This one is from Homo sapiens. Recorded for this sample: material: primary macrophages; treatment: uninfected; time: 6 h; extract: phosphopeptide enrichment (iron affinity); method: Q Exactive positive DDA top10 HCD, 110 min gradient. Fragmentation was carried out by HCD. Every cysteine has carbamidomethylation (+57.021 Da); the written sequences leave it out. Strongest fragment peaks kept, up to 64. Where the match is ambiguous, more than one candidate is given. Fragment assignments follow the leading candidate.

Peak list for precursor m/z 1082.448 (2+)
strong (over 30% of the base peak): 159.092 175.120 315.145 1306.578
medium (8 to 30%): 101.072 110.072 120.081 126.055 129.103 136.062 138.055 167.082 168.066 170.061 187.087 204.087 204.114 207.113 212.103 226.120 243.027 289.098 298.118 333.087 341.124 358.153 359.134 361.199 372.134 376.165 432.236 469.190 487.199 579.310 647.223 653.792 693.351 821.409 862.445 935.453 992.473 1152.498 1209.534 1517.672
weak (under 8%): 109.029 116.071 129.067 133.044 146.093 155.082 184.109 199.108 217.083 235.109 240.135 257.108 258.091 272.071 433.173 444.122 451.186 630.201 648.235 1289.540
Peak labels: {"101.072": "imm(Q)", "120.081": "imm(F)", "133.044": "imm(C(cam))", "155.082": "int PG", "159.092": "imm(W)", "175.120": "y1", "184.109": "int PN-CO", "212.103": "int PN", "258.091": "int CP", "289.098": "int QC", "315.145": "int WQ", "341.124": "b3-H2O", "359.134": "b3", "361.199": "y2", "372.134": "int CPN", "432.236": "y3", "469.190": "b4-H2O", "487.199": "b4", "579.310": "y4", "630.201": "b5-NH3", "647.223": "b5", "653.792": "y11²⁺", "693.351": "y5", "821.409": "y6", "935.453": "y7", "992.473": "y8", "1152.498": "y9", "1209.534": "y10", "1289.540": "y11-NH3", "1306.578": "y11", "1517.672": "y13"}
Assignment: GDWQCPNPGCGNQNFAWR, probability 0.99
Monoisotopic mass: 2162.8799 Da; Matched intensity: 63%; Cleavages seen: 14 of 17; Protein match: RNA-binding protein EWS (EWSR1, Q01844); Position in protein: 520-537; Neutral mass: 2162.881 Da; Order not shown by the fragments: G1-W3, P6-N7